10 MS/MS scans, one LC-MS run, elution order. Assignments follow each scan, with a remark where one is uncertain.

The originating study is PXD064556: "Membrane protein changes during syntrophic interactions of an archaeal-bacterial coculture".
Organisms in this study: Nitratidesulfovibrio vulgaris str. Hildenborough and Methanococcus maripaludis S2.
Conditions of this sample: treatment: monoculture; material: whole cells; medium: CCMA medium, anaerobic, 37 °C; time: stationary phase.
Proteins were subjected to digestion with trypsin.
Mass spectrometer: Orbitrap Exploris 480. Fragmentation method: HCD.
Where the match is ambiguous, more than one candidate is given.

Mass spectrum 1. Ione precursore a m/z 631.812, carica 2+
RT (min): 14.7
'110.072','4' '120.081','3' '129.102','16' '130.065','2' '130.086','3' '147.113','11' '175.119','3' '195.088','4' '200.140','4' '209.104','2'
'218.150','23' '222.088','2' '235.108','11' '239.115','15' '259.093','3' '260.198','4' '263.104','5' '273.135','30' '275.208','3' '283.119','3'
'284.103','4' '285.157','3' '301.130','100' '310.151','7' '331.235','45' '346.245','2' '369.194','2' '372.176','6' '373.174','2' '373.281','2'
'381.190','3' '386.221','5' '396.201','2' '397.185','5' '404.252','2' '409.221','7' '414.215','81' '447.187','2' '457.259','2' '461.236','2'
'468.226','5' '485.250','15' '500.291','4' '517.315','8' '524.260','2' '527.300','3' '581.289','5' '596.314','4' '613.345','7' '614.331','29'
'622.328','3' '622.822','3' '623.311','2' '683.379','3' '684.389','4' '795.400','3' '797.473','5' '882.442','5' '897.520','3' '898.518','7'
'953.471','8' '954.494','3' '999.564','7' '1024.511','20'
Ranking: {"THAASGITN[Deamidated]FSR": "85%"}
Chemical formula: C53H83N17O19
Share of listed intensity explained: 15%
Protein: 5,10-methenyltetrahydromethanopterin hydrogenase (hmd, Q6M0Z1)
Ions assigned: imm(H) (110.072) | imm(F) (120.081) | y1 (175.119) | b2 (239.115) | b3 (310.151) | b4 (381.190) | y3 (409.221) | b5 (468.226) | y11++ (581.289) | y7 (795.400) | y8 (882.442) | y9 (953.471) | y10 (1024.511)

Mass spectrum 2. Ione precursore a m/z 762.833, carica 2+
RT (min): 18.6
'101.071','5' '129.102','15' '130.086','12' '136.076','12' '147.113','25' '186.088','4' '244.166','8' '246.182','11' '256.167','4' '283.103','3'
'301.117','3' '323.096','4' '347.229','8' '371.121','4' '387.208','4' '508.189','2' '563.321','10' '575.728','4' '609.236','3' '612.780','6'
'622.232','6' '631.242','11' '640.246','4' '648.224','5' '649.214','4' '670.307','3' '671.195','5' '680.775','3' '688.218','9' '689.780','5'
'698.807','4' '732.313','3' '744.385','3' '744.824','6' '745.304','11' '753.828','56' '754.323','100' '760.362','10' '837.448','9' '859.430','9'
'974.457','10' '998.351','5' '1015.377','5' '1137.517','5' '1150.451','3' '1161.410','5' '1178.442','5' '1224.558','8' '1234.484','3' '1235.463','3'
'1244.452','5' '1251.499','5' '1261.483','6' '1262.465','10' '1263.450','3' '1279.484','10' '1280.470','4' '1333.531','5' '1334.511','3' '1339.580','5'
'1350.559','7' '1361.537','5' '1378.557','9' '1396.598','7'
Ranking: {"QGDSYDVGNGYTVK with a sodium ion in place of a proton (+21.982 Da); the site is not settled": "90%"}
Protein: S-layer protein (slp, Q6M088)
Ions assigned: a1 (101.071) | y1-H2O (129.102) | y1-NH3 (130.086) | imm(Y) (136.076) | y1 (147.113) | b2 (186.088) | y2 (246.182) | b3-H2O (283.103) | b3 (301.117) | y3 (347.229) | b4-NH3 (371.121) | y11++ (612.780) | b6-NH3 (671.195) | b6 (688.218) | y13++ (698.807) | precursor-H2O++ (753.828) | precursor-NH3++ (754.323) | y8 (837.448) | y9 (974.457) | b10-NH3 (998.351) | b10 (1015.377) | y10 (1137.517) | a11 (1150.451) | b11-NH3 (1161.410) | b11 (1178.442) | y11 (1224.558) | a12 (1251.499) | b12-H2O (1261.483) | b12-NH3 (1262.465) | b12 (1279.484) | y12 (1339.580) | a13 (1350.559) | b13-NH3 (1361.537) | b13 (1378.557) | y13 (1396.598)

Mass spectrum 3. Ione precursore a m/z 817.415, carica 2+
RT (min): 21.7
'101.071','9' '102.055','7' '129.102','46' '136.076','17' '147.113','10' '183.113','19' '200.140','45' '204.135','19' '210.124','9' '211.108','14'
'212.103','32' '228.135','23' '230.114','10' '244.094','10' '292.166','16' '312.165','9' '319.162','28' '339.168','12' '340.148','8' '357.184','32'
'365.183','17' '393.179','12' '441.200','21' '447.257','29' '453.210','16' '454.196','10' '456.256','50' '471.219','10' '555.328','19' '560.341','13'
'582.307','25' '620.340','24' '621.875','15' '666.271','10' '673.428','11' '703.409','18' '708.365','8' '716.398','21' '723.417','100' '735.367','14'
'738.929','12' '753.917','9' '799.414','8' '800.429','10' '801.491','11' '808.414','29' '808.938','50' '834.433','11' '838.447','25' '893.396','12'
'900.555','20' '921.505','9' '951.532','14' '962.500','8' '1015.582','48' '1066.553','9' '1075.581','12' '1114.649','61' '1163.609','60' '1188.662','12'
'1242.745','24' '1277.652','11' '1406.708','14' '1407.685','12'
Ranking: {"QVENPDLDPAVVGH[Oxidation]K": "70%"}
Ions assigned: a1 (101.071) | imm(E) (102.055) | y1-H2O (129.102) | y1 (147.113) | a2 (200.140) | b2-H2O (210.124) | b2-NH3 (211.108) | int. NP (212.103) | b2 (228.135) | int. EN (244.094) | b3-H2O (339.168) | b3-NH3 (340.148) | y3 (357.184) | int. PDLD (441.200) | b4-H2O (453.210) | b4-NH3 (454.196) | y4 (456.256) | b4 (471.219) | y5 (555.328) | y11++ (582.307) | b6-NH3 (666.271) | y7 (723.417) | b14-H2O++ (735.367) | precursor-H2O++ (808.414) | y8 (838.447) | b8-H2O (893.396) | y9 (951.532) | y10 (1066.553) | y11 (1163.609) | b12 (1277.652) | y13 (1406.708)

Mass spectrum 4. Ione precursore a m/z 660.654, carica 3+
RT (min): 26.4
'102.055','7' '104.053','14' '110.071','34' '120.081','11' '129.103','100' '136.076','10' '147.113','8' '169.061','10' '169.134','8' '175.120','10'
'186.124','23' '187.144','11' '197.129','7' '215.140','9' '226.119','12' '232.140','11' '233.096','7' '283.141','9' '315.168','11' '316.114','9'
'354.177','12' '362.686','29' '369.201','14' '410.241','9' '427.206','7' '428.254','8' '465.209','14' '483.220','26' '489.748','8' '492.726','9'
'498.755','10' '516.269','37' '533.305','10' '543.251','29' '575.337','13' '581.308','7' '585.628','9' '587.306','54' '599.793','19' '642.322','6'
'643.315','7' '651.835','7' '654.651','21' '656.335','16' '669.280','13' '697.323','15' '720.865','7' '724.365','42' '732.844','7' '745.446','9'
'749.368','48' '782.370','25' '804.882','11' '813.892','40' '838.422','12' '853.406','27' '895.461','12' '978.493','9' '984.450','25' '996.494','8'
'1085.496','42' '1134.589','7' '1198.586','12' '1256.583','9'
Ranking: {"AN[Ammonia-loss]GKEGEIITMEHAFHGR": "70%"}
Ions assigned: imm(E) (102.055) | imm(M) (104.053) | imm(H) (110.071) | imm(F) (120.081) | b2 (169.061) | y1 (175.120) | int. GK (186.124) | int. IT-CO (187.144) | int. IT-H2O (197.129) | int. IT (215.140) | y2 (232.140) | int. TM (233.096) | int. N[Ammonia-loss]GK (283.141) | int. GKE (315.168) | int. EGE (316.114) | b4 (354.177) | y6++ (362.686) | y3 (369.201) | y7++ (427.206) | b5-H2O (465.209) | b5 (483.220) | b10-H2O++ (489.748) | y8++ (492.726) | b10++ (498.755) | y4 (516.269) | y9++ (543.251) | y15+++ (585.628) | y5 (587.306) | y10++ (599.793) | precursor-H2O+++ (654.651) | y11++ (656.335) | b7 (669.280) | b13++ (697.323) | y12++ (720.865) | y6 (724.365) | b14++ (732.844) | y13++ (749.368) | b8 (782.370) | y14-H2O++ (804.882) | y14++ (813.892) | y7 (853.406) | b9 (895.461) | b10-H2O (978.493) | y8 (984.450) | b10 (996.494) | y9 (1085.496) | y10 (1198.586) | b12 (1256.583)

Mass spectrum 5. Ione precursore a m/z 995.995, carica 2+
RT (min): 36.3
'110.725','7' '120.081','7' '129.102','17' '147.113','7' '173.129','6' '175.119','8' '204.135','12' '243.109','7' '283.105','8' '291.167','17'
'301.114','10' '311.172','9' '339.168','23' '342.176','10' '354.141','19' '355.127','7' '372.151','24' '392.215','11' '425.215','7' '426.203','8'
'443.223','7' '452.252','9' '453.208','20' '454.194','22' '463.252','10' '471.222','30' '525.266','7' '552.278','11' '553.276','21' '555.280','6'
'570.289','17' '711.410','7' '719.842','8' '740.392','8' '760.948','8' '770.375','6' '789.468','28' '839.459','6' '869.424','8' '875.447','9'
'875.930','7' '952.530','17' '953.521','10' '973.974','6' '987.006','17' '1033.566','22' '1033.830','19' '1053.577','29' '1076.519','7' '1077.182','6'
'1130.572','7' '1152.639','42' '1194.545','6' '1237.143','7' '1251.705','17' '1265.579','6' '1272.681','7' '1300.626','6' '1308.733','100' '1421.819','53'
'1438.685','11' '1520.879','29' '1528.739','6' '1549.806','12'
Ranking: {"AN[Ammonia-loss]GLITPFRPMSMEATSGK": "55%"}
Ions assigned: imm(F) (120.081) | y1-H2O (129.102) | y1 (147.113) | y2 (204.135) | y3 (291.167) | a4 (311.172) | b4 (339.168) | y4 (392.215) | b5 (452.252) | y5 (463.252) | y13++ (719.842) | y14++ (770.375) | b9 (953.521) | y13 (1438.685) | b14 (1528.739)

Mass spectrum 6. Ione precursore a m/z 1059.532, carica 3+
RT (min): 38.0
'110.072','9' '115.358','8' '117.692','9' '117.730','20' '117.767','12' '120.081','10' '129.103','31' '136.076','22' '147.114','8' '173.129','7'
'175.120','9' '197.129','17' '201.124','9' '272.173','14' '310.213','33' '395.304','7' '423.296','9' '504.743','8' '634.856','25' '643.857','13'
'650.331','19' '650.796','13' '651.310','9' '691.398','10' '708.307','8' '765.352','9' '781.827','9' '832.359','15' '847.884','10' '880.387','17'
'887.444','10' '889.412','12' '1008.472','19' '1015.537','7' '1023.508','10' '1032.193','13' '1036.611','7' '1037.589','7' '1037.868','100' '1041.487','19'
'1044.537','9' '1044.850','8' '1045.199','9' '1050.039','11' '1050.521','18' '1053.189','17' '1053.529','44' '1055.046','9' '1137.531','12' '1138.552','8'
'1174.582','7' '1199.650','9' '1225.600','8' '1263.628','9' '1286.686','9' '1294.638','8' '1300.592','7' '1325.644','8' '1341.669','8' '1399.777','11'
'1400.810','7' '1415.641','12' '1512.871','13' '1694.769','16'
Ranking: {"LGLPIRDALSYSLLTM[Oxidation]DYEKDDYNTPR at M+1": "99%"}
Chemical formula: C140H219N35O47S
Share of listed intensity explained: 50%
Protein: IMP cyclohydrolase (purO, Q6LXN9)
Ions assigned: imm(Y) (136.076) | y1 (175.120) | y2 (272.173) | y8++ (504.743) | b12-H2O++ (634.856) | b12++ (643.857) | y5 (650.331) | y10++ (650.796) | b13-H2O++ (691.398) | y11++ (708.307) | y6 (765.352) | y12++ (781.827) | y13++ (832.359) | y7 (880.387) | y8 (1008.472) | b10 (1036.611) | precursor-CH4SO+++ (1037.868) | precursor-H2O+++ (1053.189) | precursor-NH3+++ (1053.529) | y9 (1137.531) | b22++ (1263.628) | b12 (1286.686) | y10 (1300.592) | b13 (1399.777) | b14 (1512.871)

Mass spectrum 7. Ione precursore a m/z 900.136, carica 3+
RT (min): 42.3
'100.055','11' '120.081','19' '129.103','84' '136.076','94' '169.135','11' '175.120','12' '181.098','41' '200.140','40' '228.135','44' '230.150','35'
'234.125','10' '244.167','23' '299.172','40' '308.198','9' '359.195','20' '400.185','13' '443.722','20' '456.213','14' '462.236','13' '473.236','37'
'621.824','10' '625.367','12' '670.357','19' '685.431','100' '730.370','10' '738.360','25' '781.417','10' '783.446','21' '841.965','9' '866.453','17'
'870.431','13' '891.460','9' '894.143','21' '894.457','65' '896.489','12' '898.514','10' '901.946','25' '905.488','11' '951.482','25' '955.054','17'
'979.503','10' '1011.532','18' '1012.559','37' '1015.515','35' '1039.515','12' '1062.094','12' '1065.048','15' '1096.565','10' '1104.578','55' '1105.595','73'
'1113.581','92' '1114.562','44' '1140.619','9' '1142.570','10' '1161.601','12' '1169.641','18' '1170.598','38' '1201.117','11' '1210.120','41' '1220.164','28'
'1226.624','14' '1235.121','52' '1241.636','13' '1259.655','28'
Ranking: {"TKENPVQVLVDALENSGP[Oxidation]REETTR": "30%"}
Ions assigned: y1 (175.120) | b2 (230.150) | b3 (359.195) | y7-H2O++ (443.722) | b4-NH3 (456.213) | b4 (473.236) | y13++ (738.360) | y23+++ (866.453) | precursor-NH3+++ (894.457) | b8 (896.489) | y16++ (901.946) | y17++ (951.482) | y18++ (1015.515) | y19++ (1065.048) | y20-H2O++ (1104.578) | y20++ (1113.581) | b21++ (1161.601) | y21++ (1170.598) | y22++ (1235.121)

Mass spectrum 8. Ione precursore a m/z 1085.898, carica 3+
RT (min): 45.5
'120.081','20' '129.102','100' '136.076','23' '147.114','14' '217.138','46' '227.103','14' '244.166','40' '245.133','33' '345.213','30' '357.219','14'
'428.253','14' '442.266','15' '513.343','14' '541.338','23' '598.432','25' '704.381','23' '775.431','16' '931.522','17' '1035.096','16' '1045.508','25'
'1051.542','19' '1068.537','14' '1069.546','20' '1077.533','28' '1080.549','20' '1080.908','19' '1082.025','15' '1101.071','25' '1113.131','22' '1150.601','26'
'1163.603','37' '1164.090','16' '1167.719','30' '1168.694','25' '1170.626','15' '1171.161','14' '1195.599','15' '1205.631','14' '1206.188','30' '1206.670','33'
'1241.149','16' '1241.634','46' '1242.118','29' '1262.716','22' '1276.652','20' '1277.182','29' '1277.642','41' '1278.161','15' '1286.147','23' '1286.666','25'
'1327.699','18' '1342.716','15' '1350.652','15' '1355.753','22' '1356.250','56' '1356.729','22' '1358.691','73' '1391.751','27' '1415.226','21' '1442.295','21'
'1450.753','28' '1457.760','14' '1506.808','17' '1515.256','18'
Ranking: {"VKEAIYAGVYAPLNDADFEPDSIVVLVTPK, carrying a sodium ion in place of a proton (+21.982 Da) at an undetermined site": "40%"}
Ions assigned: imm(F) (120.081) | y1-H2O (129.102) | imm(Y) (136.076) | y1 (147.114) | y2 (244.166) | y3 (345.213) | b3 (357.219) | b4 (428.253) | a5 (513.343) | b5 (541.338) | b7 (775.431) | b9 (931.522) | y11 (1167.719) | y23++ (1241.149) | b23-H2O++ (1242.118) | y24++ (1276.652)

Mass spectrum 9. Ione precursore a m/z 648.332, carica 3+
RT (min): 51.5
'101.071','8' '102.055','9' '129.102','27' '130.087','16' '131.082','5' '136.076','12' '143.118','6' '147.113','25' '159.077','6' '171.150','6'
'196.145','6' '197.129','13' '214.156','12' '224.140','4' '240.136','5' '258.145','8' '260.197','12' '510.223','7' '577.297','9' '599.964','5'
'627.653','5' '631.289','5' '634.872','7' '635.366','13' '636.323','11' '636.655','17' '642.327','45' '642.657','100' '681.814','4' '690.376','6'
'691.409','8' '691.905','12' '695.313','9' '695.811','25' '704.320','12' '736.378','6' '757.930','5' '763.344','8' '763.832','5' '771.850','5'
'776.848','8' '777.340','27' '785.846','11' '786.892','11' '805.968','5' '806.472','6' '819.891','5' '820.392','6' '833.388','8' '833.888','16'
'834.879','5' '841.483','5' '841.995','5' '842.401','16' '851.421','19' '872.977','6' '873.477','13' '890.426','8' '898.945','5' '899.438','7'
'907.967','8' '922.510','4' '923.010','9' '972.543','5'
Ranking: {"QLETINIGELEEYILK + a calcium ion in place of two protons (+37.947 Da) (site open)": "40%"}
Ions assigned: a1 (101.071) | imm(E) (102.055) | y1-H2O (129.102) | y1-NH3 (130.087) | imm(Y) (136.076) | y1 (147.113) | a2 (214.156) | b2-H2O (224.140) | y2 (260.197) | precursor-H2O+++ (642.327) | precursor-NH3+++ (642.657) | y12++ (736.378) | y13++ (786.892) | y14-H2O++ (842.401) | y14++ (851.421) | y15-H2O++ (898.945) | y15-NH3++ (899.438) | y15++ (907.967)

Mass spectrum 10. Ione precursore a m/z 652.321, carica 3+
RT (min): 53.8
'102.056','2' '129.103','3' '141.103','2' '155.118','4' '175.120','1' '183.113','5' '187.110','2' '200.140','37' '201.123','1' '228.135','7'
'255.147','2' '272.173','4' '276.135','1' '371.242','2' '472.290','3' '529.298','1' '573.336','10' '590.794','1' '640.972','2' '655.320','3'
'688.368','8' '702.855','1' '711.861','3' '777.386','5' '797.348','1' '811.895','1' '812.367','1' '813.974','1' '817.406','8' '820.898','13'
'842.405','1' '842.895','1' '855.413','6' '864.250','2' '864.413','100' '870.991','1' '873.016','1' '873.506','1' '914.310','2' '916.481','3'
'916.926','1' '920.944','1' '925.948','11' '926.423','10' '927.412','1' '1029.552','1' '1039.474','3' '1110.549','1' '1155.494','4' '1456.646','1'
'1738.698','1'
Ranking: {"NISSMLEEIVEDTTVPR with a sodium ion in place of a proton (+21.982 Da) (unlocalised)": "90%"}
Protein: UPF0147 protein MMP1188 (MMP1188, Q6LY05)
Ions assigned: imm(E) (102.056) | y1 (175.120) | int. IS-H2O (183.113) | a2 (200.140) | int. IS (201.123) | b2 (228.135) | y2-NH3 (255.147) | y2 (272.173) | y3 (371.242) | y4 (472.290) | y5 (573.336) | y10++ (590.794) | y11++ (655.320) | y6 (688.368) | y12-H2O++ (702.855) | y12++ (711.861) | y13++ (777.386) | y14-H2O++ (811.895) | y7 (817.406) | y14++ (820.898) | y15-H2O++ (855.413) | y15++ (864.413) | y8 (916.481) | y16++ (920.944) | y9 (1029.552) | b9 (1039.474)